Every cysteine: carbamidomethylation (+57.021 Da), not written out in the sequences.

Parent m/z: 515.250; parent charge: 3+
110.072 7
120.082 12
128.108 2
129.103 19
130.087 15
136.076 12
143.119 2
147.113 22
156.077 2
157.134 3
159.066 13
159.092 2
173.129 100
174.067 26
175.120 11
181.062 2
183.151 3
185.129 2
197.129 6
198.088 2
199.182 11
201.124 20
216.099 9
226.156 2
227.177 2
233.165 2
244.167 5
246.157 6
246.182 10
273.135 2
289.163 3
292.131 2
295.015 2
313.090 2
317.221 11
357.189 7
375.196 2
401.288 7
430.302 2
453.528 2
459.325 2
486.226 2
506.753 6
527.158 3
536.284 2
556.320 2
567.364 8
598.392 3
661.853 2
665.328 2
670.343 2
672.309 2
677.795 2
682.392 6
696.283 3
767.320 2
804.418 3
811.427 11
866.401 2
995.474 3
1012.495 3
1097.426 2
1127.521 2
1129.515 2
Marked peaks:
110.072,imm H
129.103,y_1-H2O
130.087,y_1-NH3
147.113,y_1
159.092,imm W
246.182,y_2
317.221,y_3
430.302,y_4
567.364,y_5
682.392,y_6
811.427,y_7
Candidates, best first: {"[Carbamyl]-SLTSDWEDHLAVK": 0.90}
PTMs: carbamylation on the N-terminus
Calculated monoisotopic mass: 1542.7314 Da
Cleavages seen: 7 of 12
From protein: Putative heat shock protein HSP 90-beta-3 (HSP90AB3P, Q58FF7)
Position in protein: 249-261
Organism: Homo sapiens

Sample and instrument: Species of origin: Homo sapiens. The proteins underwent trypsin digestion. Fragmentation by HCD.